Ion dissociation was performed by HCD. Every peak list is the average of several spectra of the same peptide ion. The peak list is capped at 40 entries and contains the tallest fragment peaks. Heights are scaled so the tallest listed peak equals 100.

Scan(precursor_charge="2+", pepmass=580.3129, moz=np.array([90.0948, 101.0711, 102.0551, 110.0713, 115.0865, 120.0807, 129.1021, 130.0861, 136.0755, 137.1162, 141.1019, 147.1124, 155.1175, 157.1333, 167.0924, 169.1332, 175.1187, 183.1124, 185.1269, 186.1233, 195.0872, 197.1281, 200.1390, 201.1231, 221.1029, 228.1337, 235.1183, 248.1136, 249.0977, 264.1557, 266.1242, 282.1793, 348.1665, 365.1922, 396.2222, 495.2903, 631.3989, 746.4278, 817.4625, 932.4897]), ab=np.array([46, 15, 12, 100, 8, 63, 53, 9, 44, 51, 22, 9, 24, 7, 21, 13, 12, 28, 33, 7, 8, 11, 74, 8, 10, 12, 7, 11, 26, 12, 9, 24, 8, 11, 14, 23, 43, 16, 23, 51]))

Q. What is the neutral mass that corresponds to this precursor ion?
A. Neutral mass = 2 × (m/z − 1.00728) = 1158.611 Da.

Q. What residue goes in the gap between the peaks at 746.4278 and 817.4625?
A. The gap equals 71.0347 and corresponds to alanine (A), which has a residue mass of 71.0371.

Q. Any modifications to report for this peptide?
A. Yes. Modification(s): a heavy SILAC label on K6 and a heavy SILAC label on R10.

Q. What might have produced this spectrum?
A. NIDADK[+8.0142]VNPR[+10.0083] (high, 99%)

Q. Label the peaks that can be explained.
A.
| m/z | ion |
|---|---|
| 185.1269 | y1 |
| 200.1390 | a2 |
| 228.1337 | b2 |
| 282.1793 | y2 |
| 396.2222 | y3 |
| 495.2903 | y4 |
| 631.3989 | y5 |
| 746.4278 | y6 |
| 817.4625 | y7 |
| 932.4897 | y8 |

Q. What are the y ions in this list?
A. y1, y2, y3, y4, y5, y6, y7 and y8.

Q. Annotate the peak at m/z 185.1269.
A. Assignment for m/z 185.1269: y1, i.e. the last residue (R), charge 1+.

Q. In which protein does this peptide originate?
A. Pyruvate dehydrogenase E1 component (aceE, P0AFG8), residues 876 to 885.

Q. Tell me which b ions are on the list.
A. b2.